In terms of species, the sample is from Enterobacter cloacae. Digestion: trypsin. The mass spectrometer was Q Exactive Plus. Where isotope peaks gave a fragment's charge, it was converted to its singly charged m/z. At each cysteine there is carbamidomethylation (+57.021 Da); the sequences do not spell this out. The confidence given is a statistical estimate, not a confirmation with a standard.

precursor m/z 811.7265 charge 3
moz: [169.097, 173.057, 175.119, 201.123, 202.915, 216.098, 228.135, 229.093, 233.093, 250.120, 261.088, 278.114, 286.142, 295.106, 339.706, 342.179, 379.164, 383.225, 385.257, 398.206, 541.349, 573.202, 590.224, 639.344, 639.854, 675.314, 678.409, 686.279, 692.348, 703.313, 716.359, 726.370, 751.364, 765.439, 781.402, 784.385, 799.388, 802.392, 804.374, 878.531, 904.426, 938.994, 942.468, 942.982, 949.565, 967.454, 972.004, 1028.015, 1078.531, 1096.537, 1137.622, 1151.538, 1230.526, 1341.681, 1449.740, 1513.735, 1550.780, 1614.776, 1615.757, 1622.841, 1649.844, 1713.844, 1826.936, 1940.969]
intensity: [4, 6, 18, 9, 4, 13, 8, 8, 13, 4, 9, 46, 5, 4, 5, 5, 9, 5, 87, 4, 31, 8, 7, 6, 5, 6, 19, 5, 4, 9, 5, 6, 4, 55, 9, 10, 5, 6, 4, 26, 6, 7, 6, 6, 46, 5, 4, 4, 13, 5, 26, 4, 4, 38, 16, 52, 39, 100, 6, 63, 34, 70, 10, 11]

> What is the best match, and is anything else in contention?
* YNTNGGIVTGDGM(ox)GMALSHGVPLR: 0.98

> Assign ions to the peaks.
173.057 = int GD, 175.119 = y1, 201.123 = int VT, 216.098 = int NT, 228.135 = int GGI, 229.093 = int NGG, 250.120 = a2, 261.088 = b2-NH3, 278.114 = b2, 339.706 = y6^2, 342.179 = int NGGI, 379.164 = b3, 383.225 = y7^2, 385.257 = y3, 541.349 = y5, 590.224 = b6-NH3, 678.409 = y6, 703.313 = b7-NH3, 765.439 = y7, 799.388 = y16-NH3^2, 878.531 = y8, 942.468 = y19^2, 949.565 = y9, 1028.015 = y21^2, 1078.531 = y22^2, 1137.622 = y11, 1341.681 = y13, 1449.740 = y15-CH4SO, 1513.735 = y15, 1550.780 = y16-CH4SO, 1614.776 = y16, 1649.844 = y17-CH4SO, 1713.844 = y17, 1826.936 = y18, 1940.969 = y20